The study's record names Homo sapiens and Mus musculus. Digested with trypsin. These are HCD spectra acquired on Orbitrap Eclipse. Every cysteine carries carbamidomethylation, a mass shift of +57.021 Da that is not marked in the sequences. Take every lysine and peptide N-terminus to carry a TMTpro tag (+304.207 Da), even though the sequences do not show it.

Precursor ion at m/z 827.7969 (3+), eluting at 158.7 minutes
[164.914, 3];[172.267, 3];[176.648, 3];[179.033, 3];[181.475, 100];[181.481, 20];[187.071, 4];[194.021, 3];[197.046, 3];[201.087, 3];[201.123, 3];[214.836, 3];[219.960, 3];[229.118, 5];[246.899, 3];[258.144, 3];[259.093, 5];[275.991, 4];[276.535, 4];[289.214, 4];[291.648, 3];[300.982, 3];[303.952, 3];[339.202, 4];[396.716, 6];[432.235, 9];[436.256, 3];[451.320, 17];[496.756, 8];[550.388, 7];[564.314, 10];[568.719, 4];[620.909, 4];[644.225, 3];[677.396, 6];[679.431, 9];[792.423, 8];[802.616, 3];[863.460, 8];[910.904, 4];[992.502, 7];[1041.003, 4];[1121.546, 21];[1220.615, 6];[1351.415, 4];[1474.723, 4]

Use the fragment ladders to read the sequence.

Precursor neutral mass is 2480.369 Da (m/z 827.7969, charge state 3+).

The y-ion series, read from the C-terminus, with a start of 19.018 (water plus a proton):
y1 451.320: +432.302 = K(+304.21)
y2 550.388: +99.068 = V
y3 679.431: +129.043 = E
Delta mass, final y ion to intact peptide (MH+): 1801.95 = a stretch of undetermined residues

b series, read from the N-terminus, beginning at a proton (1.007):
b1 436.256: +435.249 = M with the terminal +304.21
b2 564.314: +128.058 = Q
b3 677.396: +113.082 = L/I
b4 792.423: +115.027 = possibly D
b5 863.460: +71.037 = A
b6 992.502: +129.042 = E
b7 1121.546: +129.044 = E
b8 1220.615: +99.069 = V

Given the precursor mass, the b ion at 1220.615 and the y ion at 679.431 break bonds that are 582.34 apart: a stretch of undetermined residues

Reading, N- to C-terminus: MQL{115.027}AEEV{582.34}EVK (unresolved stretches are given as masses). L stands for leucine or isoleucine, which have the same mass.

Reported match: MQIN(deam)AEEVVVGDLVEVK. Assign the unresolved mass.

115.027 = N(deam) (calculated 115.027)
582.34 = VVGDLV (calculated 582.338)
The peptide's calculated mass is 2480.369 Da.

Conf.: 99%
Peak identities: 436.256 -> b1, 451.320 -> y1, 550.388 -> y2, 564.314 -> b2, 677.396 -> b3, 679.431 -> y3, 792.423 -> b4, 863.460 -> b5, 992.502 -> b6, 1121.546 -> b7, 1220.615 -> b8